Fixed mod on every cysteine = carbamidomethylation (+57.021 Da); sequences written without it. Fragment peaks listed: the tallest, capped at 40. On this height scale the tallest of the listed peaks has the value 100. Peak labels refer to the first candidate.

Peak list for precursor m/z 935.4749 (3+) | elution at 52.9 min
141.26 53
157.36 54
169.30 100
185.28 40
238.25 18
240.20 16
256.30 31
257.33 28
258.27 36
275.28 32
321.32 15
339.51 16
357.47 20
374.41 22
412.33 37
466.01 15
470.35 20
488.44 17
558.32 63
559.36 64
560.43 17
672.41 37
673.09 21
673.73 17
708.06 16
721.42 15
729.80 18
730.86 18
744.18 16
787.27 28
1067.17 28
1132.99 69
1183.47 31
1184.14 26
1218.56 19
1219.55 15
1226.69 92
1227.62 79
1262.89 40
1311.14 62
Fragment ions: 275.28: y2; 374.41: y3; 558.32: y5; 787.27: y7; 1132.99: y21²⁺; 1183.47: y22²⁺; 1226.69: y23²⁺; 1311.14: y25²⁺; 185.28: b2; 157.36: a2; 672.41: y6 or b7; 1067.17: y20²⁺ or b21²⁺
Likeliest peptide: LAPASTMASQRPVSSTGIN[Deamidated]FDNPSVQK
Conf.: 30%
Competing matches: LAPASTMASQRPVSSTGINFDNPSVQK as its M+1 isotope (30%); LAPASTMASQ[Deamidated]RPVSSTGINFDNPSVQK (15%)

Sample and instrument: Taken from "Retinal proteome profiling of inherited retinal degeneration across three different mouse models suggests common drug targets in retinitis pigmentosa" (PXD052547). The sample is from Mus musculus. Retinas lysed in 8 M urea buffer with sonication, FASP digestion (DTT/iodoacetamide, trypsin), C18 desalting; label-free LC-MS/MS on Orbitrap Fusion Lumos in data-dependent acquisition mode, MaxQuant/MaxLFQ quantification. Conditions of this sample: material: retina; genotype: RhoP23H/WT heterozygous; health: retinitis pigmentosa model (autosomal dominant). Protein digestion was performed with trypsin. Spectra were recorded on Orbitrap Fusion Lumos using HCD fragmentation. MS2 resolution: low (0.5 m/z tolerance).